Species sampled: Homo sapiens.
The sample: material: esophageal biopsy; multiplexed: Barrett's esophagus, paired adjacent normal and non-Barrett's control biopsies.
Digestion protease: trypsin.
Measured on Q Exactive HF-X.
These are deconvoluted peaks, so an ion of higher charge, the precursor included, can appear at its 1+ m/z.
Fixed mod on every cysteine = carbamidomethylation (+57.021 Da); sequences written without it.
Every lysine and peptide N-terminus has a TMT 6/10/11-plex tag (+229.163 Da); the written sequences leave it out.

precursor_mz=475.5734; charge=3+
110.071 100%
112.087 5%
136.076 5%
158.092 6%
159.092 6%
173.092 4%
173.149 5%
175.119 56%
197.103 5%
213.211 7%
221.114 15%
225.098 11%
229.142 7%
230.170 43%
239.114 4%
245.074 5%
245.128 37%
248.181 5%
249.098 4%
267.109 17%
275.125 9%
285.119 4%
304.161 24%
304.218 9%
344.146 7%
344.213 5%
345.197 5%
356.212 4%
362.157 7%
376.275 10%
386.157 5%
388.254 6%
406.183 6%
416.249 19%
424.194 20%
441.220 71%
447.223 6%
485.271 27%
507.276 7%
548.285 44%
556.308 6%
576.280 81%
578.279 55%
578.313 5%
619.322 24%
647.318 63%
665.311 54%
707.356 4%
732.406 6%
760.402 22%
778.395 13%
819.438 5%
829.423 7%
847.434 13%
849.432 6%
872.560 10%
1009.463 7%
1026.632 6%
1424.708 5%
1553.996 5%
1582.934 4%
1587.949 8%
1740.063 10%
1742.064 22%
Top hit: WCALSHHER
Reliability: 99%
Mods: only the fixed ones
Molecular formula: C59[13C]4H94N19[15N]O16S
Mass error: +0.1 ppm
Bonds covered: 8 of 8
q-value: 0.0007
Protein: Serotransferrin (TF, P02787)
Protein positions: 363-371
Organism: Homo sapiens
Observed mass: 1423.698 Da
Residues the ladder does not order: none
Fragment ions:
110.071 100% imm(H)
112.087 5% imm(R-17)
136.076 5% ?
158.092 6% y1-17
159.092 6% imm(W)
173.092 4% ?
173.149 5% ?
175.119 56% y1
197.103 5% int SH-28
213.211 7% ?
221.114 15% y3^2
225.098 11% int SH
229.142 7% ?
230.170 43% whole tag
239.114 4% int HE-28
245.074 5% ?
245.128 37% ?
248.181 5% ?
249.098 4% int HE-18
267.109 17% int HE
275.125 9% int HH
285.119 4% ?
304.161 24% y2
304.218 9% ?
344.146 7% int SHH-18
344.213 5% ?
345.197 5% ?
356.212 4% ?
362.157 7% int SHH
376.275 10% ?
386.157 5% ?
388.254 6% a1
406.183 6% ?
416.249 19% b1
424.194 20% y3-17
441.220 71% y3
447.223 6% ?
485.271 27% ?
507.276 7% ?
548.285 44% a2
556.308 6% ?
576.280 81% b2
578.279 55% y4
578.313 5% ?
619.322 24% a3
647.318 63% b3
665.311 54% y5
707.356 4% ?
732.406 6% a4
760.402 22% b4
778.395 13% y6
819.438 5% a5
829.423 7% b5-18
847.434 13% b5
849.432 6% y7
872.560 10% ?
1009.463 7% y8
1026.632 6% ?
1424.708 5% parent
1553.996 5% ?
1582.934 4% ?
1587.949 8% ?
1740.063 10% ?
1742.064 22% ?